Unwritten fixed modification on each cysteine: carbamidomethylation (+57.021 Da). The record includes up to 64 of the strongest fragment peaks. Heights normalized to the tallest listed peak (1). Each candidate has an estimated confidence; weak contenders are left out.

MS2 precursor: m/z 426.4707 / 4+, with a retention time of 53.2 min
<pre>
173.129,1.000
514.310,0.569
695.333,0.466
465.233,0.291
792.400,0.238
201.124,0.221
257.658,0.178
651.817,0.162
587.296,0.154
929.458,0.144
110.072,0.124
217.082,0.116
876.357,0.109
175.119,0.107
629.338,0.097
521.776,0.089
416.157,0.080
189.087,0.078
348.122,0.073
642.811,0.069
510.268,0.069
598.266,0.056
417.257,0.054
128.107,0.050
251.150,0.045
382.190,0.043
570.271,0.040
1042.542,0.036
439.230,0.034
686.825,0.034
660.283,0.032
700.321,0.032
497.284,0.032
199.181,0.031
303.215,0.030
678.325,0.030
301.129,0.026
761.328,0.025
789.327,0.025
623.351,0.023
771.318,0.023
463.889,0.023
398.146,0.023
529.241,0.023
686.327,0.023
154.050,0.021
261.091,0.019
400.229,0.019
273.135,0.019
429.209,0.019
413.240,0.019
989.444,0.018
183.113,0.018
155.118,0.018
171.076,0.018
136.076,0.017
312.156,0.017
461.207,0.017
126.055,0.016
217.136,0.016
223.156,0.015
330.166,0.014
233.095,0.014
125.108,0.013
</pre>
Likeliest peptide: SLLSQ(deam)MLHYDPNKR
Certainty: 0.99
Other candidates: -
Modified residues: deamidation on Q5
Theoretical neutral mass: 1701.8508 Da
Error: +1.7 ppm
Organism: Homo sapiens
Measured neutral mass: 1701.854 Da
Order taken from the database: S1-L2
Assigned peaks: imm(H) = 110.072, imm(Y) = 136.076, a2 = 173.129, y1 = 175.119, b2-H2O = 183.113, internal-SQ(deam)-CO = 189.087, b2 = 201.124, internal-SQ(deam) = 217.082, internal-LH-CO = 223.156, internal-Q(deam)M-CO = 233.095, internal-LH = 251.150, y4^2+ = 257.658, internal-Q(deam)M = 261.091, internal-HY-CO = 273.135, internal-HY = 301.129, y2 = 303.215, internal-LSQ(deam)-H2O = 312.156, internal-LSQ(deam) = 330.166, internal-SQ(deam)M = 348.122, internal-MLH = 382.190, y3-NH3 = 400.229, internal-HYD = 416.157, y3 = 417.257, internal-LSQ(deam)M = 461.207, y11^3+ = 463.889, y7^2+ = 465.233, y4-NH3 = 497.284, y4 = 514.310, y8^2+ = 521.776, internal-LHYD = 529.241, y9^2+ = 587.296, y5 = 629.338, y10-H2O^2+ = 642.811, y10^2+ = 651.817, y11-H2O^2+ = 686.327, y11-NH3^2+ = 686.825, y11^2+ = 695.333, y6 = 792.400, y7 = 929.458, y8 = 1042.542

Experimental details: Sample origin: Homo sapiens. enzyme=trypsin. Tandem mass spectra were obtained by HCD.